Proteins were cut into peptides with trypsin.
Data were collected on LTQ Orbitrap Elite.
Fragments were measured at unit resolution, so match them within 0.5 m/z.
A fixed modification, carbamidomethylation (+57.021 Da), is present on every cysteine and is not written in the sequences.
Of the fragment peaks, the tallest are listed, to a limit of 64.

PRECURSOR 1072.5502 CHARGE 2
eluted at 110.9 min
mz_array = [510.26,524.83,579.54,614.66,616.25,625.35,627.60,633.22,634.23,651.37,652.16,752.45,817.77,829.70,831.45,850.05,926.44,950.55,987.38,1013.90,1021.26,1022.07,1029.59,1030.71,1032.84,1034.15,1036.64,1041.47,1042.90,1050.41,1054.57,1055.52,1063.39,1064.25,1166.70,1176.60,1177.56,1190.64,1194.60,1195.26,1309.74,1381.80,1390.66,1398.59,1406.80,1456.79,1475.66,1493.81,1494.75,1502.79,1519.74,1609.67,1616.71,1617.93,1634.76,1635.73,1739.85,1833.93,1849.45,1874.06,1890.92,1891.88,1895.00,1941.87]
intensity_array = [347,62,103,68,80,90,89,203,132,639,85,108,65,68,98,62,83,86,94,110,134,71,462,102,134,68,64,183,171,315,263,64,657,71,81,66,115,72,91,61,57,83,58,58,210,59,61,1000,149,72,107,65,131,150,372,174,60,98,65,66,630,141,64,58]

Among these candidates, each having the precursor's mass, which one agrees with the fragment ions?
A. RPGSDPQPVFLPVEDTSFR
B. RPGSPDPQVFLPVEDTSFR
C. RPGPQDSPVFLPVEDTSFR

C

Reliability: high, 99%
Annotated peaks: y4 at 510.26 | y5 at 625.35 | y8 at 950.55 | y11 at 1309.74 | y12 at 1406.80 | y13 at 1493.81 | y16 at 1833.93 | y17 at 1890.92 | b6 at 651.37 | b11 at 1194.60 | b13 at 1390.66 | b14 at 1519.74 | b15 at 1634.76 | y13-H2O at 1475.66 | y17-NH3 at 1874.06 | b6-H2O at 633.22 | b11-H2O at 1176.60 | b11-NH3 at 1177.56 | b14-NH3 at 1502.79 | b15-H2O at 1616.71 | b15-NH3 at 1617.93 | a11 at 1166.70 | a18 at 1941.87 | y13 isotope at 1494.75 | b15 isotope at 1635.73 | y17 isotope at 1891.88